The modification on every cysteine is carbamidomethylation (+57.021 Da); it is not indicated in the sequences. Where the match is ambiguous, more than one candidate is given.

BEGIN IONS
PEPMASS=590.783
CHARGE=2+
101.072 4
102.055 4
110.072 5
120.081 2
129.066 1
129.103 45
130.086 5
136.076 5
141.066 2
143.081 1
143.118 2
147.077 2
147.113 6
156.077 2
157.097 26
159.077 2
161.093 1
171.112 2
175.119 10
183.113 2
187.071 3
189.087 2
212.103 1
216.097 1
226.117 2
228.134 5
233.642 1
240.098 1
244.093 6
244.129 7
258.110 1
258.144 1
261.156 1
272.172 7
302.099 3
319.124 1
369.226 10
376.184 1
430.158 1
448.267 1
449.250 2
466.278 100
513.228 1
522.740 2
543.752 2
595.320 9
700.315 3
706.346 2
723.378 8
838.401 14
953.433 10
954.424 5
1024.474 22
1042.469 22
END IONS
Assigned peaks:
y1	175.119
y2	272.172
y3	369.226
y4	466.278
y5	595.320
y6	723.378
y7	838.401
y8	953.433
y9	1024.474
b2	157.097
b3	228.134
y4-H2O	448.267
y4-NH3	449.250
y6-NH3	706.346
a2	129.103
VA-CO internal	143.118
AD-CO internal	159.077
VA internal	171.112
AD internal	187.071
DQ-CO internal	216.097
QE-H2O internal	240.098
DQ internal	244.093
QE internal	258.110
ADD internal	302.099
ADDQ internal	430.158
Imm-Q	101.072
Imm-E	102.055
Possible peptides:
1. GVADDQEPPPR	0.99
PTMs: none; Calculated mass: 1179.5520 Da

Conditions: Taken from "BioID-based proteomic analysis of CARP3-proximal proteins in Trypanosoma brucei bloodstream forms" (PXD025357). The material is from Trypanosoma brucei. Peptides were produced with trypsin as the protease. The data come from Q Exactive. Where isotope peaks gave a fragment's charge, it was converted to its singly charged m/z.